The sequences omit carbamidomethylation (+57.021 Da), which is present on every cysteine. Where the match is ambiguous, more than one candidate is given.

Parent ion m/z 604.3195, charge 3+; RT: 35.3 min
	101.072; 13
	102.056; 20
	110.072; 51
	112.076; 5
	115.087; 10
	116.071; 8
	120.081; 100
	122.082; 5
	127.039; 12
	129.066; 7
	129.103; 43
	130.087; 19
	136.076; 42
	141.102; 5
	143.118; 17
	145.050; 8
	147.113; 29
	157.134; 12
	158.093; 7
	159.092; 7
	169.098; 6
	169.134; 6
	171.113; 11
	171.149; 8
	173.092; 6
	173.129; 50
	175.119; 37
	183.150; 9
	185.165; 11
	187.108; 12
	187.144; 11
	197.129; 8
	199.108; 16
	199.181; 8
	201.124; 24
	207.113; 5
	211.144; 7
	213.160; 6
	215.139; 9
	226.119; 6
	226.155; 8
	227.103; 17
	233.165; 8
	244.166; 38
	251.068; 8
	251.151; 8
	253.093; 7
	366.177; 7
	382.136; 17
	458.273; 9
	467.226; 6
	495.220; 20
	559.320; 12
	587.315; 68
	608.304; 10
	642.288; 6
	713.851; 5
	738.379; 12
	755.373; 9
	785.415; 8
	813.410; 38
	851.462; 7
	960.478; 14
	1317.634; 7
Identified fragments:
immonium E	102.056
immonium H	110.072
immonium F	120.081
y1-H2O	129.103
y1-NH3	130.087
y1	147.113
y2-H2O	226.155
y2	244.166
internal-N[+0.9840]HI	366.177
internal-EN[+0.9840]H	382.136
b4	458.273
internal-IEN[+0.9840]H	495.220
a5	559.320
b5	587.315
y6	738.379
a7	785.415
b7	813.410
y7	851.462
b8	960.478
b11	1317.634
Rank 1: RLSTEPEFIEN[+0.9840]HIPK
Assignment confidence: 98%
PTMs: deamidation on N11; Monoisotopic mass: 1809.9261 Da; Share of listed intensity explained: 51%; Cleavages seen: 8 of 14; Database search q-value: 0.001; Protein: Serpin-Z4 (PAZ1, P06293); Location: 262-276; Species: Hordeum vulgare; Measured neutral mass: 1809.937 Da

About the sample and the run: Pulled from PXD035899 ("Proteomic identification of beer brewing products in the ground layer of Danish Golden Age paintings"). Palaeoproteomic analysis of the ground layer of canvas paintings from the Danish Golden Age, to identify the protein-based materials used. Samples from ten paintings were digested and measured by LC-MS/MS alongside laboratory blanks, and the data were also processed with a metabolomics workflow. The sample: material: painting ground layer (canvas). Digestion enzyme: trypsin. Fragmentation by HCD; spectra measured on Q Exactive HF.